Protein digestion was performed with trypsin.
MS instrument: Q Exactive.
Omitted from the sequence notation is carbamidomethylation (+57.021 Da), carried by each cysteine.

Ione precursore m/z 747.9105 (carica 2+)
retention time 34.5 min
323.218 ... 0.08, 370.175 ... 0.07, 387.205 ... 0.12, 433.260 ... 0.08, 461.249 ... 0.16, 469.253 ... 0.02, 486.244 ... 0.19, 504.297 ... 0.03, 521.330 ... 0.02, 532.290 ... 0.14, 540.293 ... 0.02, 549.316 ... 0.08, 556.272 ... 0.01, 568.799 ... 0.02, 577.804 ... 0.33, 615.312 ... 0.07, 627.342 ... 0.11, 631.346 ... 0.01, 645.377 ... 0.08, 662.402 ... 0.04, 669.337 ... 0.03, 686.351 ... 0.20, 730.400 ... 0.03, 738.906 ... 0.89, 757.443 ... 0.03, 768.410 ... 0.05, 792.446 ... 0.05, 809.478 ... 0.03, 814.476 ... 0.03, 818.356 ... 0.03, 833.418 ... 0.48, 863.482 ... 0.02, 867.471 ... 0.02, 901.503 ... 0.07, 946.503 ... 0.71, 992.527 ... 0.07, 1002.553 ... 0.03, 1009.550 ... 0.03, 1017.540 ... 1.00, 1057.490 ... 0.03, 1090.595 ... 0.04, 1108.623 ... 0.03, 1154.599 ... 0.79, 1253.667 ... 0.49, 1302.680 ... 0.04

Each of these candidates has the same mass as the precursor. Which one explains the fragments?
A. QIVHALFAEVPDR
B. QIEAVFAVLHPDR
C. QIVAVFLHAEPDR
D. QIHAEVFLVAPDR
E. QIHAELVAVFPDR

Answer: A
Matched b and y ion counts: 14 for A, 4 for B, 6 for C, 4 for D and 4 for E.

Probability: 99%
Annotated peaks:
m/z 615.31: y(5)
m/z 686.35: y(6) +A
m/z 833.42: y(7) +F
m/z 946.50: y(8) +L
m/z 1017.54: y(9) +A
m/z 1154.60: y(10) +H
m/z 577.80: y(10)^2
m/z 1253.67: y(11) +V
m/z 627.34: y(11)^2
m/z 549.32: b(5)
m/z 662.40: b(6) +L
m/z 809.48: b(7) +F
m/z 1009.55: b(9) +AE
m/z 1108.62: b(10) +V
m/z 370.18: y(3)-NH3
m/z 568.80: y(10)-H2O^2
m/z 461.25: b(4)-NH3
m/z 532.29: b(5)-NH3
m/z 645.38: b(6)-NH3
m/z 792.45: b(7)-NH3
m/z 863.48: b(8)-NH3
m/z 992.53: b(9)-NH3
m/z 1302.68: b(12)-H2O
m/z 738.91: parent-H2O^2
Probably co-isolated: QKPISEEFDYTSGPTIEVAK, charge 3, m/z 747.05; its peaks: y(7) 757.44, y(8) 814.48, y(9) 901.50, y(10) 1002.55